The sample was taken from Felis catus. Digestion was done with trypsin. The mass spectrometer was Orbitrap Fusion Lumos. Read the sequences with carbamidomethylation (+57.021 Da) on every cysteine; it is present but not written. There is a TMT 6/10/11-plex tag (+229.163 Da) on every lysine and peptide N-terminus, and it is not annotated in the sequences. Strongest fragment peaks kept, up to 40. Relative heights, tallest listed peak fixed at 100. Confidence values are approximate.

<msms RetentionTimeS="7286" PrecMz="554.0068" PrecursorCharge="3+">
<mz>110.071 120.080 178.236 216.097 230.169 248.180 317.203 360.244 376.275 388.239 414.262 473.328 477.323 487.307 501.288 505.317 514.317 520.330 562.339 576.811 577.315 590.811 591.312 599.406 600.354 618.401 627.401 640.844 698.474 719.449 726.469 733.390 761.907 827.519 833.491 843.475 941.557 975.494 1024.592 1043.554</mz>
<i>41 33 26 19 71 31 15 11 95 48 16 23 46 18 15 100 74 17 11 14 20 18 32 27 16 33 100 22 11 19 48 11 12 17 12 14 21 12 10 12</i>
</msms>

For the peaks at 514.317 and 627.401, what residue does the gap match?
Observed 113.084, residue mass 113.084, matched to leucine or isoleucine (L/I).

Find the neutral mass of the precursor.
A neutral mass of 1658.999 Da follows from (m/z − 1.00728) × 3.

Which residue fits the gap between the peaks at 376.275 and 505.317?
The residue mass of glutamate (E) is 129.043, which matches the gap of 129.042.

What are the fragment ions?
* 376.275 = y1 +K
* 505.317 = y2 +E
* 618.401 = y3 +L
* 719.449 = y4 +T
* 833.491 = y5 +N
* 514.317 = b3 +LGN
* 627.401 = b4 +L
* 726.469 = b5 +V
* 827.519 = b6 +T
* 941.557 = b7 +N
* 487.307 = y2-H2O
* 1024.592 = b8-H2O
* 599.406 = a4
* 698.474 = a5
* 216.097 = internal-TN
* 230.169 = intact tag

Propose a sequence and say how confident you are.
  LGNLVTNTLEK | 99%

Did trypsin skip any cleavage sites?
No missed sites.

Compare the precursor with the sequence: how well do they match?
The computed m/z is 554.0064; the error is therefore +0.8 ppm.

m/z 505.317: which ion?
mz=505.317; ion=y2; description=the last 2 residues (EK), charge 1+

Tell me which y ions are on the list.
y1, y2, y3, y4 and y5.